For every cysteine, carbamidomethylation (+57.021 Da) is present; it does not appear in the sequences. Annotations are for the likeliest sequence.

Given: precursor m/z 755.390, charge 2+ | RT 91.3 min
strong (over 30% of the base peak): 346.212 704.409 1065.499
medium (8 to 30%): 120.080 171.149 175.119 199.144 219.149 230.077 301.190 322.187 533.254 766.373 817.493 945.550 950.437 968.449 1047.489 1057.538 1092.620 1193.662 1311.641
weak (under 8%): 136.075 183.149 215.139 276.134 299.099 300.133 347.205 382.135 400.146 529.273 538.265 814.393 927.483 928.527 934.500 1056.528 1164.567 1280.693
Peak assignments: 704.41 (y_6) | 1092.62 (y_9) | 817.49 (y_7) | 945.55 (y_8) | 120.08 (immonium F) | 230.08 (b_2) | 1193.66 (y_10) | 175.12 (y_1) | 347.21 (y_3) | 400.15 (b_4-H2O) | 1280.69 (y_11) | 299.10 (b_3-H2O) | 928.53 (y_8-NH3)
Match: NDSTFQLPFIATR
Match confidence: near certain
Calculated mass: 1508.7623 Da
Bonds covered: 8 of 12
Protein match: Glycosylated integral ER membrane protein (KIW84_021765, A0A9D5B5S7)
Species: Pisum sativum
Precursor neutral mass: 1508.765 Da
Stretches of unproven order: N1-D2, P8-I10, A11-T12

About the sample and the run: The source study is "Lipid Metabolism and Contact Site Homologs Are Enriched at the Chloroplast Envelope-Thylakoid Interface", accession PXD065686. organism=Lathyrus oleraceus. Experimental condition: material: chloroplast membrane fraction; extract: sucrose gradient membrane fraction, in-gel tryptic digest. The digestion used trypsin. Spectrometer: Orbitrap Eclipse.